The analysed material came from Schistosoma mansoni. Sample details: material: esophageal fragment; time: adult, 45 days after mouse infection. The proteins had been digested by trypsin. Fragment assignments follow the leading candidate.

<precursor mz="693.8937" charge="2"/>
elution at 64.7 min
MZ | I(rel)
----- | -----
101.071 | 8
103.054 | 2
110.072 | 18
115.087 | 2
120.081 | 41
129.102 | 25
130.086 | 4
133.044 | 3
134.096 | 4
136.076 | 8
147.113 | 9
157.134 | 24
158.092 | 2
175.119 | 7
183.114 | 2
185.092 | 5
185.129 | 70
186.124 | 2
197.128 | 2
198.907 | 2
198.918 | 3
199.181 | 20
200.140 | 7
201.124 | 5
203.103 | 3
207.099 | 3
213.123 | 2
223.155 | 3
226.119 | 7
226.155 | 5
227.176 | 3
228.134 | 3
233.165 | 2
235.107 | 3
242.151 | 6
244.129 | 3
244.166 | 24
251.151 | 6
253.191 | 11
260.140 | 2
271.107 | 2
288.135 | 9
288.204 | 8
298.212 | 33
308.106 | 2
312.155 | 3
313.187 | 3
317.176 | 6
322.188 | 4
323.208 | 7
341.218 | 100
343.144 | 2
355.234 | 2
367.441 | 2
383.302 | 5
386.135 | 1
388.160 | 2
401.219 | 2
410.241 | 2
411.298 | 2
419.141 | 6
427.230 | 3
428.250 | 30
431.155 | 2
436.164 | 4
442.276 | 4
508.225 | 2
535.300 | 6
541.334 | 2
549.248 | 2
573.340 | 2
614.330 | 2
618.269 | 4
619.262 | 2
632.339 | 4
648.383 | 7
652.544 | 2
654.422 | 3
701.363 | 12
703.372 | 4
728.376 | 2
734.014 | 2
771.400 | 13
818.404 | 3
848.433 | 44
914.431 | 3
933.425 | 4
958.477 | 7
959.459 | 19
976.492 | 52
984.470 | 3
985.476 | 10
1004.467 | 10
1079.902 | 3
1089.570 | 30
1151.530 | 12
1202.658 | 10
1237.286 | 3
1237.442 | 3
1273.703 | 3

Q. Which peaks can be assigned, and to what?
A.
ion	m/z
imm. Q	101.071
imm. F	120.081
y1-H2O+	129.102
y1-NH3+	130.086
imm. C(cam)	133.044
y1+	147.113
a2+	157.134
internal-IS-H2O	183.114
internal-SP	185.092
b2+	185.129
internal-LI-CO	199.181
internal-IS	201.124
y2-H2O+	226.155
internal-LI	227.176
internal-IQ	242.151
y2+	244.166
b3+	298.212
internal-FC(+57.02)	308.106
y3-H2O+	323.208
y3+	341.218
internal-LIQ	355.234
a4+	383.302
y4-H2O+	410.241
b4+	411.298
y4+	428.250
internal-QFC(+57.02)	436.164
internal-FC(+57.02)IS	508.225
y5+	541.334
internal-IQFC(+57.02)	549.248
y6+	701.363
y7+	848.433
y8-H2O+	958.477
y8-NH3+	959.459
y8+	976.492
y9+	1089.570
y10+	1202.658
y11+	1273.703

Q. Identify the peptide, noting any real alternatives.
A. IALIQFC(+57.02)ISPPK (almost certain)
Probable co-eluting peptide: NVAIHLPVDFVTADKFADDANTEIR/4 at m/z 693.61, with y1+ 175.119, y2+ 288.204, b5+ 535.300, y5+ 632.339, b6+ 648.383, y6+ 703.372, y7+ 818.404, y8+ 933.425, y9+ 1004.467, y10+ 1151.530